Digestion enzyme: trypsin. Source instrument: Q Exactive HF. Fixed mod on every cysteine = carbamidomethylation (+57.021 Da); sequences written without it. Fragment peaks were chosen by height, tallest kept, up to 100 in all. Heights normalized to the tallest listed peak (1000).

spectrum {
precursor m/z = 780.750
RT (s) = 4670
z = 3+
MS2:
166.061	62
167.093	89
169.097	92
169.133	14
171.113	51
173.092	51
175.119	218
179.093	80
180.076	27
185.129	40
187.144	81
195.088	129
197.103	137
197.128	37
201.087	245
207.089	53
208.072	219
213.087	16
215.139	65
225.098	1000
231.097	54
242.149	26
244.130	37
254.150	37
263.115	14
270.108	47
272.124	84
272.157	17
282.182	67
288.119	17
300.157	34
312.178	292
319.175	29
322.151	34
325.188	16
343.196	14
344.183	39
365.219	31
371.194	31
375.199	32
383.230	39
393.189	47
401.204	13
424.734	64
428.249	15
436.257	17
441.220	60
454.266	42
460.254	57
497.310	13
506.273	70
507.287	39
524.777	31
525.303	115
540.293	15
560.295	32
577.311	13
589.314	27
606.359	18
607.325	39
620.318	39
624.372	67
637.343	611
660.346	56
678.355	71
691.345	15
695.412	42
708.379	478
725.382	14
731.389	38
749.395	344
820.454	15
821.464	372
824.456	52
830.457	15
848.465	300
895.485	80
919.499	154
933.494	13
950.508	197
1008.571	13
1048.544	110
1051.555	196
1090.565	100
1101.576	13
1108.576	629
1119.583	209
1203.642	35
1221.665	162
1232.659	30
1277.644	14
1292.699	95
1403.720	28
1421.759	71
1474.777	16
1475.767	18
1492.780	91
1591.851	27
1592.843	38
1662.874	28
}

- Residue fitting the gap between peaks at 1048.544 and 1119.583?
  A gap of 71.039 fits alanine (A), residue mass 71.037.

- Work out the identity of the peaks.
  y1 = 175.119; y2 = 312.178; y3 = 441.220; y4 = 540.293; y5 = 637.343; y5²⁺ = 319.175; y6 = 708.379; y7 = 821.464; y8 = 950.508; y9 = 1051.555; y10 = 1108.576; y11 = 1221.665; y12 = 1292.699; y14 = 1492.780; y15 = 1591.851; y16 = 1662.874; b2 = 225.098; b3 = 322.151; b4 = 393.189; b5 = 506.273; b6 = 607.325; b7 = 678.355; b8 = 749.395; b8²⁺ = 375.199; b9 = 848.465; b9²⁺ = 424.734; b10 = 919.499; b10²⁺ = 460.254; b11 = 1048.544; b11²⁺ = 524.777; b12 = 1119.583; b12²⁺ = 560.295; b13 = 1232.659; y5-NH3 = 620.318; y10-H2O = 1090.565; y11-H2O = 1203.642; y13-H2O = 1403.720; y14-H2O = 1474.777; b2-H2O = 207.089; b6-H2O = 589.314; b7-H2O = 660.346; b8-H2O = 731.389; b9-H2O = 830.457; b12-H2O = 1101.576; a2 = 197.103; internal PA = 169.097; internal PV-CO = 169.133; internal AV = 171.113; internal TA = 173.092; internal AL = 185.129; internal LT-CO = 187.144; internal PV = 197.128; internal AE = 201.087; internal TE-H2O = 213.087; internal LT = 215.139; internal TE = 231.097; internal AAV = 242.149; internal TAA = 244.130; internal GTE-H2O = 270.108; internal AEA = 272.124; internal PAL = 282.182; internal GTE = 288.119; internal VAE = 300.157; internal TAAV = 343.196; internal TEI = 344.183; internal AVAE = 371.194; internal PALT = 383.230; internal LGTE = 401.204; internal PALTA = 454.266; internal PALTAA = 525.303; y15 isotope = 1592.843

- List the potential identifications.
  #1 SHPALTAAVAEALGTEIAPVEHR	0.99

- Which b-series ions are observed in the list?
  b2, b3, b4, b5, b6, b7, b8, b9, b10, b11, b12 and b13.

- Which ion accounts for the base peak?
  Assignment for m/z 225.098: b2, i.e. the first 2 residues (SH), charge 1+.

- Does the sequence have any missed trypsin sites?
  No, none.